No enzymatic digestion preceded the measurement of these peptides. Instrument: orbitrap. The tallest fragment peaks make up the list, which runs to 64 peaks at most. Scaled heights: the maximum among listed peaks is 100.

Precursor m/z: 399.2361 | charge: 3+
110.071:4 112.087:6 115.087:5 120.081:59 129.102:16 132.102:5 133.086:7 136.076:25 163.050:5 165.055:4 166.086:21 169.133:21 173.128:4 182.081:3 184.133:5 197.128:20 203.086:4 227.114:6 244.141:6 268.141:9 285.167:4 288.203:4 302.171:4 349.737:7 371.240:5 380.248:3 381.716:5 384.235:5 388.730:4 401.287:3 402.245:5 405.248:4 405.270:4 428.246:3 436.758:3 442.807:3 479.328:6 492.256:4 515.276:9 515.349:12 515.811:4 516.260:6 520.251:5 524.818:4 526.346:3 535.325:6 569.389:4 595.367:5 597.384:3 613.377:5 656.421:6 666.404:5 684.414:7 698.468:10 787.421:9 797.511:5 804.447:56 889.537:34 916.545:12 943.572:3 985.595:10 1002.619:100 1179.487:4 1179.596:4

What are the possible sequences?
SRFEKRLIF - 0.99

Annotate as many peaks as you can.
112.087	imm R-17
120.081	imm F
166.086	y1
227.114	b2-17
244.141	b2
492.256	a4
515.811	b8^2
520.251	b4
787.421	b6-17
804.447	b6